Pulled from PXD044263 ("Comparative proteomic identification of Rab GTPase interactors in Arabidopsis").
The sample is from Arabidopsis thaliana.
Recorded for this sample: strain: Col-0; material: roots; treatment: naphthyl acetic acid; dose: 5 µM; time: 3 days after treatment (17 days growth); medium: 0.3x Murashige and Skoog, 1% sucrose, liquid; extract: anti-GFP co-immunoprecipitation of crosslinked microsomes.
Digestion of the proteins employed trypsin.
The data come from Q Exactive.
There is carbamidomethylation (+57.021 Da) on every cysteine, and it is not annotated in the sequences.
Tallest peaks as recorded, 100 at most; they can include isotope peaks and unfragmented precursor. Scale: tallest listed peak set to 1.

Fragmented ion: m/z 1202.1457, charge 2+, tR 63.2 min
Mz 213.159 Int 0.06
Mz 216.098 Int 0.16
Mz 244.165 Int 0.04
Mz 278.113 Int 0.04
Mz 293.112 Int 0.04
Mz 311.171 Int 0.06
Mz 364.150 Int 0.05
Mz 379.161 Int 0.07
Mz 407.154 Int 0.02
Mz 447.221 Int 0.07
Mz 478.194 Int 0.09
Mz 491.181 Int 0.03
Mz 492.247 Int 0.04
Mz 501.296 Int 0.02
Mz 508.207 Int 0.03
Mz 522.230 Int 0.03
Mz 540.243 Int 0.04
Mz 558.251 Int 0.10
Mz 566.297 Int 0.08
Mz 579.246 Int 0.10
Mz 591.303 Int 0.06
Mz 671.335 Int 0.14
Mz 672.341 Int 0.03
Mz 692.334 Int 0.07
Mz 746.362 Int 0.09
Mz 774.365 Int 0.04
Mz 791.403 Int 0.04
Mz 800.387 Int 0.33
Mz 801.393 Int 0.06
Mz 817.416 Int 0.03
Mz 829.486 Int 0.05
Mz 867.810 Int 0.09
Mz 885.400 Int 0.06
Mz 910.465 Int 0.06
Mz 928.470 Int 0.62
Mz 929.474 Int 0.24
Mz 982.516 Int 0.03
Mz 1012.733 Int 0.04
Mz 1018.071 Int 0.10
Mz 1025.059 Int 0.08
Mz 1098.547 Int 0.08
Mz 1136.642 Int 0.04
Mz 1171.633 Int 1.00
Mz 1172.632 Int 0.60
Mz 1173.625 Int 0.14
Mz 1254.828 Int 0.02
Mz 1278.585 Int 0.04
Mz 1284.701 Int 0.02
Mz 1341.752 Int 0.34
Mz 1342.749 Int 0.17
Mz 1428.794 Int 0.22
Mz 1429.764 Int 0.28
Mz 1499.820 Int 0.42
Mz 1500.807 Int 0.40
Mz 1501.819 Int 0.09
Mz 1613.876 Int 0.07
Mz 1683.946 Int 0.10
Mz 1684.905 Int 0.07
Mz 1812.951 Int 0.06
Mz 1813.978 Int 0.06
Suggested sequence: VLTNYEAIASGLPGTSSQIEKPK
Match probability: 99%
Modified residues: none
Theoretical neutral mass: 2402.2693 Da
Precursor mass error: +3.1 ppm
Cleavages seen: 12 of 22
Neutral mass: 2402.277 Da
Residues the ladder does not order: V1-L2, T3-Y5, P13-S16, S17-I19, E20-K21, P22-K23
Assignments:
- 1171.63: y11
- 1172.63: y11+i
- 1499.82: y15
- 1341.75: y13
- 1428.79: y14
- 1342.75: y13+i
- 216.10: internal TN
- 1173.63: y11+2i
- 558.25: internal PGTSSQ
- 1683.95: y17
- 478.19: internal NYEA
- 379.16: internal TNY
- 591.30: b5
- 213.16: b2
- 1812.95: y18
- 829.49: y7
- 364.15: internal YEA
- 278.11: internal NY
- 791.40: b7
- 244.17: y2
- 293.11: internal YE
- 492.25: internal LTNY
- 774.37: b7-NH3
- 508.21: internal TNYE
- 501.30: y4
- 1284.70: y12
- 407.15: internal NYE